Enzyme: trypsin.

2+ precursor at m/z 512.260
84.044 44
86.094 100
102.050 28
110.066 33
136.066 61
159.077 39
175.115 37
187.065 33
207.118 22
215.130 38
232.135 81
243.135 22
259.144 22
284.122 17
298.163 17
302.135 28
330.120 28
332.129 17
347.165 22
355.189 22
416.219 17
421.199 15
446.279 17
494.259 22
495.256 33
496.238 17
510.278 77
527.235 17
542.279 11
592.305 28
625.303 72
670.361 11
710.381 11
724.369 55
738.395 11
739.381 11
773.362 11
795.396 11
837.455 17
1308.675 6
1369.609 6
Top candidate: DAIVDSFTR
Est. probability: 99%
Mods: none
Chemical formula: C44H70N12O16
Calculated monoisotopic mass: 1022.5033 Da
Cleavages seen: 5 of 8
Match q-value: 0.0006
Measured neutral mass: 1022.505 Da
Residues whose order the peaks leave open: D1-A2, S6-T8
Peak identities: y1 = 175.115, y4 = 510.278, y5 = 625.303, y6 = 724.369, y7 = 837.455, b2 = 187.065, y2-NH3 = 259.144, b5-H2O = 496.238, a2 = 159.077, int. VDS-H2O = 284.122, int. VDS = 302.135, imm. L/I = 86.094